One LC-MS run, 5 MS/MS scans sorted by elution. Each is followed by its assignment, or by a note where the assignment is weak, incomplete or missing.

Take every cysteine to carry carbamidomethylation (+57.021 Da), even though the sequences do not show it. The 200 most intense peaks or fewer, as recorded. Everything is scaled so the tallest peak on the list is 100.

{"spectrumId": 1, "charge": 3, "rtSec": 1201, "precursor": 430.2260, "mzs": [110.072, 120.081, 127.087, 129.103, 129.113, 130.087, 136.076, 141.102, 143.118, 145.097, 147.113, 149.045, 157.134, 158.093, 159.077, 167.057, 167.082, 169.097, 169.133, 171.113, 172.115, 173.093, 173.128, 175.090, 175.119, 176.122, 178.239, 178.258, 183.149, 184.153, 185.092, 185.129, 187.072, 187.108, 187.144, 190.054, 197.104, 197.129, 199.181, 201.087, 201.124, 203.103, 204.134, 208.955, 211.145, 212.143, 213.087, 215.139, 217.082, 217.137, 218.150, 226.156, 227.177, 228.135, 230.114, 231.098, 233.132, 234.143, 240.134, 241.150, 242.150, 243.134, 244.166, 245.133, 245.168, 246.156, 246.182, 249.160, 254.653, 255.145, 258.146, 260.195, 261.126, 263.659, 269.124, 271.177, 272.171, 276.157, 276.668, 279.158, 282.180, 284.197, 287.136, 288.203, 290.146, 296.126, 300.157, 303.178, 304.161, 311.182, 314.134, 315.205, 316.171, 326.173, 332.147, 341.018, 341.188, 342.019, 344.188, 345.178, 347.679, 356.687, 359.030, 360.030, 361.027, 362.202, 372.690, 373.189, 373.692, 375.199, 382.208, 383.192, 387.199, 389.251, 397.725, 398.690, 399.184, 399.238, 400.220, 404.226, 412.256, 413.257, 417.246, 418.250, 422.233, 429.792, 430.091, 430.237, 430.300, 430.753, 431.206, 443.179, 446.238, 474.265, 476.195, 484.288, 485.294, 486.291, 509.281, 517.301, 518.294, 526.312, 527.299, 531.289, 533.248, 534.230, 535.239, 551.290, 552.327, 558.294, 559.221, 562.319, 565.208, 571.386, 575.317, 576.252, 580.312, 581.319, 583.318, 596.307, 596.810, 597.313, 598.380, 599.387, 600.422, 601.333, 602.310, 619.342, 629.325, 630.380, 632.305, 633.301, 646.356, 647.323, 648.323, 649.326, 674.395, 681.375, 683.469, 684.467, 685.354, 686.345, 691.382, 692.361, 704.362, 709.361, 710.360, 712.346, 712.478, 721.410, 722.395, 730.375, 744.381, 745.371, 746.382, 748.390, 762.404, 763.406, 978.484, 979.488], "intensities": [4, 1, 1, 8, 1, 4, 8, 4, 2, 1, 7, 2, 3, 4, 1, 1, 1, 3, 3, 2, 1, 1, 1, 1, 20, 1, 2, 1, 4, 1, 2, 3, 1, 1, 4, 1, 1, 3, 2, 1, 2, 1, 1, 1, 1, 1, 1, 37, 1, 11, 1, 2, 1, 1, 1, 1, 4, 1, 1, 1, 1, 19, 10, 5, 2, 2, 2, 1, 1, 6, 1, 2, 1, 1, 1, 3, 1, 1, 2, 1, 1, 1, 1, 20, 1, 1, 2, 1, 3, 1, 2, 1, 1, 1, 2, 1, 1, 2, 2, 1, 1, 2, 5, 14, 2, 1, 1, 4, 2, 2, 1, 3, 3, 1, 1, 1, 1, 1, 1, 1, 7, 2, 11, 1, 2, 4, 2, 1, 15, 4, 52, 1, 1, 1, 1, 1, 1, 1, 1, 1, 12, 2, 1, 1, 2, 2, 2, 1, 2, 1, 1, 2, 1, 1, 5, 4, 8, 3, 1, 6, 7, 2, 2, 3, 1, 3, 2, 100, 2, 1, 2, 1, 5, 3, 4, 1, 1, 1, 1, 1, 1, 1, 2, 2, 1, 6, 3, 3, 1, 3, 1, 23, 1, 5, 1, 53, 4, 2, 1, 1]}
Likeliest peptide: PGRPTAEYIER - very likely
Modified residues: none
Residues the ladder does not order: G2-R3, P4-T5
Marked peaks: 127.09 is a2; 129.11 is imm. R; 136.08 is imm. Y; 158.09 is y1-NH3; 175.12 is y1; 176.12 is y1 13C; 255.15 is b5++; 287.14 is y2-NH3; 304.16 is y2; 311.18 is b3; 399.24 is y3-H2O; 400.22 is y3-NH3; 417.25 is y3; 418.25 is y3 13C; 509.28 is b5; 552.33 is a6; 580.31 is b6; 581.32 is b6 13C; 596.31 is y10++; 596.81 is y10++ 13C; 597.31 is y10++ 13C2; 709.36 is b7; 710.36 is b7 13C; 978.48 is y8; 979.49 is y8 13C

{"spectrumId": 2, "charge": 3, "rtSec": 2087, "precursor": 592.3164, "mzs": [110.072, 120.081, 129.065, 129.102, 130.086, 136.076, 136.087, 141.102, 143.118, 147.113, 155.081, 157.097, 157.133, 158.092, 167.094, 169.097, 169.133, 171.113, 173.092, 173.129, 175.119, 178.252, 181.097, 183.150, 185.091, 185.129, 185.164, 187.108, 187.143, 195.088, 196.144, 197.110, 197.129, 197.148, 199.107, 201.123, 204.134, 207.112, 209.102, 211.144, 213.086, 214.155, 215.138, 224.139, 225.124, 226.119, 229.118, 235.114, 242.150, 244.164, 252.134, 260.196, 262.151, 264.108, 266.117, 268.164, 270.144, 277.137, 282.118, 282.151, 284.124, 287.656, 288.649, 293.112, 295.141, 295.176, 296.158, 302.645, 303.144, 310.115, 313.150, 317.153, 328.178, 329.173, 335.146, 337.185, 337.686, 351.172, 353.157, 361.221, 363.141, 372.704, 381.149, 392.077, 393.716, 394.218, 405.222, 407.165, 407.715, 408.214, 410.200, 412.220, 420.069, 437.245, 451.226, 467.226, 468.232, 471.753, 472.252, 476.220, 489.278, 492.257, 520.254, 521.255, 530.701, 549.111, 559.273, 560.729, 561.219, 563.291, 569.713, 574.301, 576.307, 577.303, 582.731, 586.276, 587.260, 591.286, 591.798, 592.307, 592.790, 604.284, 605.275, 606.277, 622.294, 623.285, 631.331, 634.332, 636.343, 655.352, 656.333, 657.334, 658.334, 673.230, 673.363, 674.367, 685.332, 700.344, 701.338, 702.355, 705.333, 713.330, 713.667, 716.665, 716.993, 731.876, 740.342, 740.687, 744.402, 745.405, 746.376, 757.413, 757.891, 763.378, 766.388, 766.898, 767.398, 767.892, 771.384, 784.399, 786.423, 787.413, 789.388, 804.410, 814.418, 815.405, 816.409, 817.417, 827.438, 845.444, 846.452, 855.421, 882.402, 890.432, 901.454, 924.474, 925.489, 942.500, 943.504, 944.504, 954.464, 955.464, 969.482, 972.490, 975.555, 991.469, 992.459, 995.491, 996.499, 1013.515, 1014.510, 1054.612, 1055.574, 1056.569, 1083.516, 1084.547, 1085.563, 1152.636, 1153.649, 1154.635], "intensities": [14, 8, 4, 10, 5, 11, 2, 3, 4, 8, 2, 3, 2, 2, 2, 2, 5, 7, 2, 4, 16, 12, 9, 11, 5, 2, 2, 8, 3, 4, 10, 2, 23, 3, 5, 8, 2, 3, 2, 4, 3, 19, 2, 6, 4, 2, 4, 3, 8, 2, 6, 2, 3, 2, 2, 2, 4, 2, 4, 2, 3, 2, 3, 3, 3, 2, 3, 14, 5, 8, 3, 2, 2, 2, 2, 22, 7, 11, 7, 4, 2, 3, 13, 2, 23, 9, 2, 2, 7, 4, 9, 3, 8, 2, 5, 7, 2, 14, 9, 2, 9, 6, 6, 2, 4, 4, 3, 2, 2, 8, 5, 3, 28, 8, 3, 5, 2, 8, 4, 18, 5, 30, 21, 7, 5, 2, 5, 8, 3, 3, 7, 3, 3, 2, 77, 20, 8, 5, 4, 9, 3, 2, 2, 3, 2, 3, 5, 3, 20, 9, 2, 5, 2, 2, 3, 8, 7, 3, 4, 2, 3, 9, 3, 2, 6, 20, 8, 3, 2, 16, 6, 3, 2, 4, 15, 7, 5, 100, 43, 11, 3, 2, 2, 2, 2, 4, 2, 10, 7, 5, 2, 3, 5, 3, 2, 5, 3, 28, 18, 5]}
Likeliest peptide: QLAN[+0.9840]GHPLPTAPSQVSR with an M+1 precursor - very likely
Modified residues: deamidation on N4
Residues the ladder does not order: Q1-L2, A3-H6
Marked peaks: 110.07 is imm. H; 141.10 is AP-CO internal; 155.08 is TA-H2O internal; 157.10 is PS-CO internal; 157.13 is LA-CO internal; 158.09 is y1-NH3; 167.09 is GH-CO internal; 169.10 is AP internal; 171.11 is PT-CO internal; 173.09 is TA internal; 175.12 is y1; 181.10 is PT-H2O internal; 183.15 is PL-CO internal; 185.09 is PS internal; 185.13 is LA internal; 187.11 is VS internal; 195.09 is GH internal; 199.11 is PT internal; 211.14 is PL internal; 214.16 is a2; 224.14 is b2-H2O; 225.12 is b2-NH3; 242.15 is b2; 252.13 is PTA-H2O internal; 262.15 is y2; 270.14 is PTA internal; 295.14 is PSQ-H2O internal; 295.18 is b3-H2O; 296.16 is b3-NH3; 302.65 is b6-H2O++; 303.14 is b6-H2O++ 13C; 310.12 is N[+0.9840]GH internal; 313.15 is PSQ internal; 328.18 is y6-H2O++; 337.19 is y6++; 337.69 is y6++ 13C; 351.17 is b7-H2O++; 361.22 is y3; 372.70 is y7++; 381.15 is AN[+0.9840]GH internal; 405.22 is GHPL internal; 407.17 is N[+0.9840]GHP internal; 407.72 is b8-H2O++; 408.21 is b8-H2O++ 13C; 410.20 is b4-H2O; 412.22 is PSQV internal; 467.23 is b5-H2O; 468.23 is b5-H2O 13C; 471.75 is y9++; 472.25 is y9++ 13C; 489.28 is y4; 576.31 is y5; 604.28 is b6-H2O; 622.29 is b6; 634.33 is b13-H2O++; 636.34 is y12-H2O++; 655.35 is y6-H2O; 656.33 is y6-NH3; 657.33 is y6-NH3 13C; 673.36 is y6; 674.37 is y6 13C; 701.34 is b7-H2O; 744.40 is y7; 745.41 is y7 13C; 757.89 is y15-H2O++; 766.90 is y15++; 767.40 is y15++ 13C; 814.42 is b8-H2O; 815.41 is b8-NH3; 816.41 is b8-NH3 13C; 817.42 is b8-NH3 13C2; 827.44 is y8-H2O; 845.44 is y8; 846.45 is y8 13C; 942.50 is y9; 943.50 is y9 13C; 944.50 is y9 13C2; 1013.52 is b10-NH3; 1014.51 is b10-NH3 13C; 1055.57 is y10; 1056.57 is y10 13C; 1084.55 is b11-NH3; 1152.64 is y11; 1153.65 is y11 13C

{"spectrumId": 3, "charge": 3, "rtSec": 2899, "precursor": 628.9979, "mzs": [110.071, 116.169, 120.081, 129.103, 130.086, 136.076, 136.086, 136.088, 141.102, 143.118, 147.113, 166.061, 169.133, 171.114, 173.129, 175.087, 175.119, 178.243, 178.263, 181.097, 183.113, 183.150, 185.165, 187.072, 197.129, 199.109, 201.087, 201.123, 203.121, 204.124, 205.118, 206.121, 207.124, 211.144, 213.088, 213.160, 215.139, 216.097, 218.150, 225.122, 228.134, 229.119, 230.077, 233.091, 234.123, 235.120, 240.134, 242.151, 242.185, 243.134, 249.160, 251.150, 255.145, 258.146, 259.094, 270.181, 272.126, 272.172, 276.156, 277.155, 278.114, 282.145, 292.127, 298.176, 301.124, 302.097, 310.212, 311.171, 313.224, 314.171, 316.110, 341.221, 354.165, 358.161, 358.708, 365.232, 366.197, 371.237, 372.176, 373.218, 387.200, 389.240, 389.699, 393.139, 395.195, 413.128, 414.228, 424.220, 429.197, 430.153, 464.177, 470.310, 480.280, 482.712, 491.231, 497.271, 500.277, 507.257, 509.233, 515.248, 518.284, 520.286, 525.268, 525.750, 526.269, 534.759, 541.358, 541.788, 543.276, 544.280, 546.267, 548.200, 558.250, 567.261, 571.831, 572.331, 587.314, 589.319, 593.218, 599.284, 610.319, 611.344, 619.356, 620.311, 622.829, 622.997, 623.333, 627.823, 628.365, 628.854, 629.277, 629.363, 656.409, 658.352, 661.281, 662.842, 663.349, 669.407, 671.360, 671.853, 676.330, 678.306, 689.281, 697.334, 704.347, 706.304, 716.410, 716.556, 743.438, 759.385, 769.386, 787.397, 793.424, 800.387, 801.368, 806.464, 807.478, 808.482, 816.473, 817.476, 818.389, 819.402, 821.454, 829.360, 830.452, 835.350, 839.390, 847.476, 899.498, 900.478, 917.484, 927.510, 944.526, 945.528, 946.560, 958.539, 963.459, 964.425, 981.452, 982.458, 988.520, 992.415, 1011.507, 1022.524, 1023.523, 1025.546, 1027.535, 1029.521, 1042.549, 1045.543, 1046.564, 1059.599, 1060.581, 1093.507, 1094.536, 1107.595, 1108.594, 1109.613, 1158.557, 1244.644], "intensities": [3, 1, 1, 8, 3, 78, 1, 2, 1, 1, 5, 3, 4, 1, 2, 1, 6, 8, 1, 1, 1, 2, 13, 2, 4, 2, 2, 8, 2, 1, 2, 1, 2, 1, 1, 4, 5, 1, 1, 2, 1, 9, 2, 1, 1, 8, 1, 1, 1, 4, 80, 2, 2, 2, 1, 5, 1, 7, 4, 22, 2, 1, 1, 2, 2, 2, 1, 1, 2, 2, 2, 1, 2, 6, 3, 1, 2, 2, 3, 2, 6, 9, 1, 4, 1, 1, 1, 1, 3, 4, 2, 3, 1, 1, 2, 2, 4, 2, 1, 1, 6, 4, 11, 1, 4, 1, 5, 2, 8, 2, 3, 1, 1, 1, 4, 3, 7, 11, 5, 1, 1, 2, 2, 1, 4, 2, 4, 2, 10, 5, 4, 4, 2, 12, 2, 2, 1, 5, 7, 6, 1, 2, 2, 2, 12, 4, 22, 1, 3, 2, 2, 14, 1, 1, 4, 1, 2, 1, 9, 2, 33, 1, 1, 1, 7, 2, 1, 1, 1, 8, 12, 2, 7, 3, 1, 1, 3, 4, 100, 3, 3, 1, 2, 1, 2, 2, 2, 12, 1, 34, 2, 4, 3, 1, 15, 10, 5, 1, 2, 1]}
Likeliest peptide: EGLKDPHYQFQAVVPR with an M+1 precursor - near certain
Modified residues: none
Residues the ladder does not order: E1-G2, L3-D5, Q11-A12
Marked peaks: 110.07 is imm. H; 120.08 is imm. F; 136.08 is imm. Y; 175.12 is y1; 187.07 is b2; 255.15 is y2-NH3; 272.17 is y2; 282.15 is b3-H2O; 371.24 is y3; 470.31 is y4; 525.27 is b5-H2O; 525.75 is b9-H2O++; 526.27 is b5-H2O 13C; 534.76 is b9++; 543.28 is b5; 544.28 is b5 13C; 599.28 is b10-H2O++; 622.83 is y10++; 623.00 is precursor-NH3+++; 623.33 is precursor-NH3+++ 13C; 662.84 is y11-NH3++; 663.35 is y11-NH3++ 13C; 669.41 is y6; 671.36 is y11++; 759.39 is b7-H2O; 816.47 is y7; 817.48 is y7 13C; 927.51 is y8-NH3; 944.53 is y8; 945.53 is y8 13C; 1107.60 is y9; 1108.59 is y9 13C; 1244.64 is y10

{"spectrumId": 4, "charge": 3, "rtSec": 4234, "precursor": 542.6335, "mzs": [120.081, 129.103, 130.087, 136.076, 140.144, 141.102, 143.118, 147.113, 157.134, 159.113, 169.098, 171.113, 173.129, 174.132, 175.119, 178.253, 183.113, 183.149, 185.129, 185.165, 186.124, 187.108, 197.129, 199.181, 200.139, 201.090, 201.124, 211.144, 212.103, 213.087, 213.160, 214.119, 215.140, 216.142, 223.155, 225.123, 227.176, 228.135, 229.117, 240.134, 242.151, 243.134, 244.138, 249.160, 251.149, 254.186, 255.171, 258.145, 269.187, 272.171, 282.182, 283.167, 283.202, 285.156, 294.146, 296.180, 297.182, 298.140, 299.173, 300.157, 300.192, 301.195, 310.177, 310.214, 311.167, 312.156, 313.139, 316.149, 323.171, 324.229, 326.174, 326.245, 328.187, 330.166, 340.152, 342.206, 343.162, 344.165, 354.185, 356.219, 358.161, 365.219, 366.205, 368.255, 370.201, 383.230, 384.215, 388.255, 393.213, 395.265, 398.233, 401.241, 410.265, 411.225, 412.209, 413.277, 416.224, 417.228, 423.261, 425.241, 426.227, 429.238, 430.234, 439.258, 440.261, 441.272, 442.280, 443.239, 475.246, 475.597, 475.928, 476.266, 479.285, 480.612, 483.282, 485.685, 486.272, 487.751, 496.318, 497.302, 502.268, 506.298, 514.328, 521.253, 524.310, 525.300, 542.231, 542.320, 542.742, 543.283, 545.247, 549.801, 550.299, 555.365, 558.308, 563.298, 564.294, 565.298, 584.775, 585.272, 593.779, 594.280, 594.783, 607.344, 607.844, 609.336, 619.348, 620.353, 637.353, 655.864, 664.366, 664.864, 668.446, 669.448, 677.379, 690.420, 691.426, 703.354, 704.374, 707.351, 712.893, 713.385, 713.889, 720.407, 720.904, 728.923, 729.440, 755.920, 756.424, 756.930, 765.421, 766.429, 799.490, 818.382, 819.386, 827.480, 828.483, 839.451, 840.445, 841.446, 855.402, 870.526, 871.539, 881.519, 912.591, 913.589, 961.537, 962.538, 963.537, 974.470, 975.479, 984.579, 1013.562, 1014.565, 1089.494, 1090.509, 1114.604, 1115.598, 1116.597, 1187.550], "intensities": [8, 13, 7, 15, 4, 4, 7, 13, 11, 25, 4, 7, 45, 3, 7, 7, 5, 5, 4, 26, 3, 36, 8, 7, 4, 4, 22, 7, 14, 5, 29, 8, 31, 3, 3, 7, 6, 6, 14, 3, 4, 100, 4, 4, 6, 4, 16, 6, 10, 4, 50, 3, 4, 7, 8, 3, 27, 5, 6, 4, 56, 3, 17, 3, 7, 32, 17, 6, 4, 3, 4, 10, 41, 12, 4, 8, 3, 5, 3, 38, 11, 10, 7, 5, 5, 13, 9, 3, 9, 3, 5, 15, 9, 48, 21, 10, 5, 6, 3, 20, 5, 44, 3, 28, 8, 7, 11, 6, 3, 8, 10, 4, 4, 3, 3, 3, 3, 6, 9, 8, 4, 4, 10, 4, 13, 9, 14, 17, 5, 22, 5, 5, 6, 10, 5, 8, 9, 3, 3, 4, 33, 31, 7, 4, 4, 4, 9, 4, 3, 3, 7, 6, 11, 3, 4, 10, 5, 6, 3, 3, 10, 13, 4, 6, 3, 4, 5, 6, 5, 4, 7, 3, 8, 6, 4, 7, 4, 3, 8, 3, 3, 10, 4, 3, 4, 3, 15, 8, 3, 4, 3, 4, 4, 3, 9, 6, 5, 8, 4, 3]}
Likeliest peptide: SLPNVTWHGPIIYK with an M+1 precursor - likely / SLIEIRNLEFTYK - long shot
Marked peaks, assuming the first: 129.10 is y1-H2O; 130.09 is y1-NH3; 136.08 is imm. Y; 147.11 is y1; 173.13 is a2; 174.13 is a2 13C; 183.11 is b2-H2O; 201.12 is b2; 310.18 is y2; 423.26 is y3; 475.60 is y12+++; 475.93 is y12+++ 13C; 476.27 is y12+++ 13C2; 487.75 is b9-H2O++; 607.34 is y10++; 607.84 is y10++ 13C; 664.37 is y11++; 664.86 is y11++ 13C; 690.42 is y6; 691.43 is y6 13C; 704.37 is y12-NH3++; 712.89 is y12++; 827.48 is y7; 828.48 is y7 13C; 1013.56 is y8; 1014.57 is y8 13C; 1114.60 is y9; 1115.60 is y9 13C; 1116.60 is y9 13C2

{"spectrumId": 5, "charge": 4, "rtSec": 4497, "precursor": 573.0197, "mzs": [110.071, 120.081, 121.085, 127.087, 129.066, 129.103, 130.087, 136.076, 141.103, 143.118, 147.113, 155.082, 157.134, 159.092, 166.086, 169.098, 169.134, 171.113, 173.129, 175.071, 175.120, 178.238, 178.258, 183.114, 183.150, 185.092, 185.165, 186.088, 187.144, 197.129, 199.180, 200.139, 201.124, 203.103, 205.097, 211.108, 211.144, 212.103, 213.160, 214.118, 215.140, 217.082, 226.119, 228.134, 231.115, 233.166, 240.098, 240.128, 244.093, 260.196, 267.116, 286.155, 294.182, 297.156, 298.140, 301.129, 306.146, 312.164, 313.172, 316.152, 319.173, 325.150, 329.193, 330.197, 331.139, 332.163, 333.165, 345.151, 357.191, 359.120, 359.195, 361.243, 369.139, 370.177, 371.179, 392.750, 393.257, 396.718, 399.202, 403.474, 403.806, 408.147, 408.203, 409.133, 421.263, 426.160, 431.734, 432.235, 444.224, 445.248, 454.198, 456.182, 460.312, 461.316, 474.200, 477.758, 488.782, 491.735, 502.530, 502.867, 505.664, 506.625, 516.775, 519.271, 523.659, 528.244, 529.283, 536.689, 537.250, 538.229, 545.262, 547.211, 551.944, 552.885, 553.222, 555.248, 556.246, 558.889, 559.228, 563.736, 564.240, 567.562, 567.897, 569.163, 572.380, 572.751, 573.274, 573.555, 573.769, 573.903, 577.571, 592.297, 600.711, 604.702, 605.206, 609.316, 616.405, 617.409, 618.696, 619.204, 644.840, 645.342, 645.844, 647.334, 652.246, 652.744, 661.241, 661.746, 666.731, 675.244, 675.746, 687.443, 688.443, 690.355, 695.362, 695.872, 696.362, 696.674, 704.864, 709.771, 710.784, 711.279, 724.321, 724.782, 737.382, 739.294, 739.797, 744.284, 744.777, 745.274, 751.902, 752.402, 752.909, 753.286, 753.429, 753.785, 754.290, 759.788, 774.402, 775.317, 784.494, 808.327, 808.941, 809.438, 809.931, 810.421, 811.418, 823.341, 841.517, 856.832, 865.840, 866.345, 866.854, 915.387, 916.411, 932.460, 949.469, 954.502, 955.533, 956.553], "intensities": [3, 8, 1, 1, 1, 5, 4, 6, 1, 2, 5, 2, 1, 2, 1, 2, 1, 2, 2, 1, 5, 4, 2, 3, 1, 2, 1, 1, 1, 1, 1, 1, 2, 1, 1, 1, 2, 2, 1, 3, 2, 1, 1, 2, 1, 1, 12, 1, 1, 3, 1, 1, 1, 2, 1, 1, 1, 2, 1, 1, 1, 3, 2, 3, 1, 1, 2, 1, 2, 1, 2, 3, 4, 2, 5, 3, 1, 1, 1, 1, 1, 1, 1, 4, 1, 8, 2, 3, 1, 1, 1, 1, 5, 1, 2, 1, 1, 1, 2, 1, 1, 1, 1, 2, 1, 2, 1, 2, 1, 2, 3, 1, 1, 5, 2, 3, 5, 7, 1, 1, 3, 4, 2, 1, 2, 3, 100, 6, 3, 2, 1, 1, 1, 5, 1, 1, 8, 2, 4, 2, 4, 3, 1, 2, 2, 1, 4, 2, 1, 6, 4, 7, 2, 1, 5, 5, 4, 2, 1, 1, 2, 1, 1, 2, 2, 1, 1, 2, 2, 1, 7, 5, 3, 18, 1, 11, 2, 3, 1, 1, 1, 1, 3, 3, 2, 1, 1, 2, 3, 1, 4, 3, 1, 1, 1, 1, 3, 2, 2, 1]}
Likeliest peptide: DSGDHEGSPGCVLVGPAGVVTLK plus a potassium ion in place of a proton (+37.956 Da), site not determined - very likely
Marked peaks: 110.07 is imm. H; 129.10 is y1-H2O; 130.09 is y1-NH3; 147.11 is y1; 226.12 is GPA internal; 228.13 is AGV internal; 260.20 is y2; 361.24 is y3; 392.75 is y8++; 421.26 is y9++; 460.31 is y4; 461.32 is y4 13C; 569.16 is b11++; 616.41 is y6; 617.41 is y6 13C; 618.70 is b12++; 675.24 is b13++; 675.75 is b13++ 13C; 687.44 is y7; 688.44 is y7 13C; 724.78 is b14++; 744.28 is b15-H2O++; 753.29 is b15++; 753.79 is b15++ 13C; 754.29 is b15++ 13C2; 784.49 is y8; 841.52 is y9; 856.83 is b18-H2O++; 865.84 is b18++; 866.35 is b18++ 13C; 866.85 is b18++ 13C2; 915.39 is b19++

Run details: Origin (species): Moorella thermoacetica ATCC 39073. The peptides result from digestion with trypsin. The peptide ions were fragmented by HCD; the mass spectrometer was Orbitrap Fusion Lumos.